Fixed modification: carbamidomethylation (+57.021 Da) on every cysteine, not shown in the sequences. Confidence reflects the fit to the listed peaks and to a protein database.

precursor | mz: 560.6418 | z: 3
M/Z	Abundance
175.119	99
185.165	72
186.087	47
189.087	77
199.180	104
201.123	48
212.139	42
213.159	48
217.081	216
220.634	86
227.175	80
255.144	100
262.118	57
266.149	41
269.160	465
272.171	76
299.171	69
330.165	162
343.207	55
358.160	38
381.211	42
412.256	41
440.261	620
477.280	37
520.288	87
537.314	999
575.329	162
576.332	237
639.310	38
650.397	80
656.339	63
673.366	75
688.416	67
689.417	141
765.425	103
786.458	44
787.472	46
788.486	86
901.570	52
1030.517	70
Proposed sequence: ILGQFNLEDIPPAPR, 0.99
Bond coverage: 10 of 14
Protein match: Chaperone protein DnaK (dnaK, Q5LWJ6)
Residues: 448-462
Neutral mass: 1678.904 Da
Marked peaks: 175.119 y1, 186.087 int(GQ), 199.180 a2, 220.634 y4^2+, 227.175 b2, 255.144 y2-NH3, 262.118 int(FN), 266.149 int(PPA), 269.160 y5^2+, 272.171 y2, 299.171 int(LGQ), 343.207 y3, 358.160 int(LED), 412.256 b4, 440.261 y4, 520.288 y5-NH3, 537.314 y5, 650.397 y6, 656.339 b6-NH3, 673.366 b6, 765.425 y7, 1030.517 b9

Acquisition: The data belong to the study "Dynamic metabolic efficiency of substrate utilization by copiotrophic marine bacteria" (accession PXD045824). Organisms in this study: Alteromonas macleodii and Ruegeria pomeroyi DSS-3. Digestion enzyme: trypsin. The instrument was Orbitrap Fusion.